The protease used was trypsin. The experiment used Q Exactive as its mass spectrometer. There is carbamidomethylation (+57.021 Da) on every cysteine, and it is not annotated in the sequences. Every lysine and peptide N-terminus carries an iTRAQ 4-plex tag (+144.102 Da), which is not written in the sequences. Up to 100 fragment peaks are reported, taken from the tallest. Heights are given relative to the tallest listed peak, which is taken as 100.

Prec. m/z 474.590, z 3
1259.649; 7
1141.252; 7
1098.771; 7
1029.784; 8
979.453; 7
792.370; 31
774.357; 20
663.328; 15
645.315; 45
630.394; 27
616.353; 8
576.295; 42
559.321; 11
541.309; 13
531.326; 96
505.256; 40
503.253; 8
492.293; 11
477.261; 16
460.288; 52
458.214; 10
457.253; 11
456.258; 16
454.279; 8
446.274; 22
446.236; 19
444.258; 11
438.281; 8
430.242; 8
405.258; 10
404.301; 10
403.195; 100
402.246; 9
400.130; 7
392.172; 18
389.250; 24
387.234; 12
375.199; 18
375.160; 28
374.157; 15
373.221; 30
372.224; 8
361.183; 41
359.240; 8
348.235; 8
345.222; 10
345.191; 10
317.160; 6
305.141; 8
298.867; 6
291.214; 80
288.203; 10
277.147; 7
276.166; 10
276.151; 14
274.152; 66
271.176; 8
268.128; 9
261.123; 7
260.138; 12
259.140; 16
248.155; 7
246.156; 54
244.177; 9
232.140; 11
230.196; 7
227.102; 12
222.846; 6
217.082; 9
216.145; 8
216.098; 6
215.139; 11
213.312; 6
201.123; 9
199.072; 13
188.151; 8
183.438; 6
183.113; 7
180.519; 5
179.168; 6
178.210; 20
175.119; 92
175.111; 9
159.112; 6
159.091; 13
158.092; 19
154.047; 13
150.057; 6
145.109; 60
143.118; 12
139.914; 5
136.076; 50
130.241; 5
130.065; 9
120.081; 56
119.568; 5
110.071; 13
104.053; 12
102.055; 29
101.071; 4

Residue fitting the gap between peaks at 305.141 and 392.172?
Subtraction gives 87.031, which matches the residue mass of serine (S) (87.032).

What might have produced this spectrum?
CSLASEVAALTR (0.99)

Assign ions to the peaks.
immonium E: 102.06
whole tag: 145.11
y_1-NH3: 158.09
y_1: 175.12
y_2-NH3: 259.14
y_2: 276.17
a_1: 277.15
b_1: 305.14
y_3-NH3: 372.22
b_2-H2O: 374.16
y_3: 389.25
b_2: 392.17
y_4: 460.29
a_3: 477.26
b_3: 505.26
y_5: 531.33
y_11 2+: 559.32
b_4: 576.30
y_6: 630.39
b_5-H2O: 645.32
b_5: 663.33
b_6-H2O: 774.36
b_6: 792.37

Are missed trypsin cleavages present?
No, none.

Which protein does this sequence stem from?
Cytoplasmic dynein 2 intermediate chain 2 (Dync2i2, Q5U4F6), residues 363 to 374.